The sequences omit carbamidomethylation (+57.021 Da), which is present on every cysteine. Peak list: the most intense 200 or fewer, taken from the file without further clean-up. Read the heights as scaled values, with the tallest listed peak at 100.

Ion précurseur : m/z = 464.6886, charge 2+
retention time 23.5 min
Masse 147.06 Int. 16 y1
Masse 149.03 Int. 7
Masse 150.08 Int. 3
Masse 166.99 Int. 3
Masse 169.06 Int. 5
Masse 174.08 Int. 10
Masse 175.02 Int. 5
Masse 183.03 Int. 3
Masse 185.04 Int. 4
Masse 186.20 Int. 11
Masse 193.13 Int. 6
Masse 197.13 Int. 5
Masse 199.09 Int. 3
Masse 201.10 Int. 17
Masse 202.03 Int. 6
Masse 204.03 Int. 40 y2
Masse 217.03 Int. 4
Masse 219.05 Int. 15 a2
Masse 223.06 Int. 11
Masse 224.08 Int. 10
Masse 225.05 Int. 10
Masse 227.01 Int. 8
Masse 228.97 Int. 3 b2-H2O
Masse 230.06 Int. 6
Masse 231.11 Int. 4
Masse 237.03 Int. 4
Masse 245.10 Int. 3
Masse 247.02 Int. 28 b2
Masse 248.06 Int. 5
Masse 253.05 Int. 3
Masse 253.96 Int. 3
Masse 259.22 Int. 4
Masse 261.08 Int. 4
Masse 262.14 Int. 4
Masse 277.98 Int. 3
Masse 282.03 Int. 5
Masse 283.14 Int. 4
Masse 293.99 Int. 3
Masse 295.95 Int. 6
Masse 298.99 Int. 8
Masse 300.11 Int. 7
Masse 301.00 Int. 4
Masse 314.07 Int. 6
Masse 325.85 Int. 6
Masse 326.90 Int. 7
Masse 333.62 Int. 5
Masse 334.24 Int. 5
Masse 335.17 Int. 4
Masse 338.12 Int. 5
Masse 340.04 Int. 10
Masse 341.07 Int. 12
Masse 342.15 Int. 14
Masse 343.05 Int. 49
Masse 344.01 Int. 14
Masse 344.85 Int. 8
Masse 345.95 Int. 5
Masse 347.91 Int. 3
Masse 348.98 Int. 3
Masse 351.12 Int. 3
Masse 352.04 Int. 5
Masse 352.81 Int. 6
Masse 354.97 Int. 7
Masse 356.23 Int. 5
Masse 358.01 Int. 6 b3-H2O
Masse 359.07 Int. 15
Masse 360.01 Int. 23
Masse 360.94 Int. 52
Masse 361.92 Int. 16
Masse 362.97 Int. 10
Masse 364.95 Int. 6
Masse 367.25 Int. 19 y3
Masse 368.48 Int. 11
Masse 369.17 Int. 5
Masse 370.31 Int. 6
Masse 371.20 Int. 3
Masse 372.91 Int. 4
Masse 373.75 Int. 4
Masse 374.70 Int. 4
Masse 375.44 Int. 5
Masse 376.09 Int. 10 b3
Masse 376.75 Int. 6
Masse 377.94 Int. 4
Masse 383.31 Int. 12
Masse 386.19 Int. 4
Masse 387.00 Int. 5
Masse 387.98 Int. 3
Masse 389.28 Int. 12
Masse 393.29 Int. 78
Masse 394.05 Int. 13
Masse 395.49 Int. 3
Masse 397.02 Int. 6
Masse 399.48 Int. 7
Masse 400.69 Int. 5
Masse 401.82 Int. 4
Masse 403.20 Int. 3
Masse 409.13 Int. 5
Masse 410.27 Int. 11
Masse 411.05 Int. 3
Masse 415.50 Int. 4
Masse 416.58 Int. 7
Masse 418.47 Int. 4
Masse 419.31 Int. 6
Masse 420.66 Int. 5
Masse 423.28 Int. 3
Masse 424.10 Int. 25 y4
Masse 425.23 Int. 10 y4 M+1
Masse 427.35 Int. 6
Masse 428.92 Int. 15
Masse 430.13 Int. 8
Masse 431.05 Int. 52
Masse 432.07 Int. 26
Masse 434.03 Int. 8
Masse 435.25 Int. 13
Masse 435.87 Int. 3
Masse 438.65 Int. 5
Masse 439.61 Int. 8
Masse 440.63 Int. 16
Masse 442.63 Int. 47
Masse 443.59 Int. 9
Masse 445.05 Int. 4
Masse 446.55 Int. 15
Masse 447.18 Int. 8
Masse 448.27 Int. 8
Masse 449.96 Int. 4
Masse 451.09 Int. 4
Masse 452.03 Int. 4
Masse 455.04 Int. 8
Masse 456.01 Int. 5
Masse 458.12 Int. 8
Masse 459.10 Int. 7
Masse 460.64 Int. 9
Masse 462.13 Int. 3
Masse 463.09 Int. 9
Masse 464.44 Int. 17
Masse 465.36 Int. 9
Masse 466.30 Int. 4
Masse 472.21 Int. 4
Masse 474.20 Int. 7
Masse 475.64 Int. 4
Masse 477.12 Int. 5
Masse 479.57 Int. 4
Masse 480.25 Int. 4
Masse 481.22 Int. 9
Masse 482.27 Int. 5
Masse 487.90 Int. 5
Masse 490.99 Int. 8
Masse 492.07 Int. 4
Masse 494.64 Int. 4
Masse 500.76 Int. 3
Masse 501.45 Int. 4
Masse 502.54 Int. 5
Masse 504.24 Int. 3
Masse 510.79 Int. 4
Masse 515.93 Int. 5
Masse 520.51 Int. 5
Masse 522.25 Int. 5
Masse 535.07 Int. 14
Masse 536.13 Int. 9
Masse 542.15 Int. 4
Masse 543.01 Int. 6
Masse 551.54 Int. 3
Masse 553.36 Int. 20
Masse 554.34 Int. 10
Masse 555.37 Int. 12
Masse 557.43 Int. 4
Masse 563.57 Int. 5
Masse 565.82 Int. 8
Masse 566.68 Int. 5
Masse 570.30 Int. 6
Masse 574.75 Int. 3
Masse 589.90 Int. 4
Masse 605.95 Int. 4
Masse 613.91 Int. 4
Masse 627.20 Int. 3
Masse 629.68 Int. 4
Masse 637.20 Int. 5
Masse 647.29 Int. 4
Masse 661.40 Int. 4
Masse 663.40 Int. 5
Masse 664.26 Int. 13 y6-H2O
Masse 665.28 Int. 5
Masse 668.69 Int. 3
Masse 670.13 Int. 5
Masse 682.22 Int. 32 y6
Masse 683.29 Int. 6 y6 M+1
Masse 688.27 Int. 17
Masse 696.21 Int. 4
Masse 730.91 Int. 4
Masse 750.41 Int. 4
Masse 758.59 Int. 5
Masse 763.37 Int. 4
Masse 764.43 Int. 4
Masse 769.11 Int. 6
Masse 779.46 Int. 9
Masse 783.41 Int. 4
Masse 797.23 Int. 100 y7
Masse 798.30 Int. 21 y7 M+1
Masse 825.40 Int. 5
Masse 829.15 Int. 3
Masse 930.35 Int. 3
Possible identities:
  MDEEGYGK	confident, 99%
Precursor error: -1.9 ppm
Explained intensity: 19%
Bond coverage: 7 of 7
Organism: Filifactor alocis

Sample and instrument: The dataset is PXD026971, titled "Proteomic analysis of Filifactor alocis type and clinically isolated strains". Source species: Filifactor alocis. The study compares the whole proteomes of a Filifactor alocis reference strain and nine clinical oral isolates by label-free quantification, in triplicate cultures per strain. Strains carrying the RTX toxin gene ftxA are compared with strains lacking it. Plate-grown cells (FAA, anaerobic, 3 days) suspended in PBS, digested with PreOmics iST kit; nano-LC C18 (EASY-Spray) 110 min gradient, Orbitrap Fusion DDA, HCD ion trap MS/MS; pooled reference sample for Progenesis label-free quantification. Sample conditions: material: cells; medium: fastidious anaerobe agar; time: 3 days; extract: tryptic digest (PreOmics iST). For digestion, trypsin was used. Instrument used: Orbitrap Fusion. Fragmentation used: HCD. Fragments were measured at unit resolution, so match them within 0.5 m/z.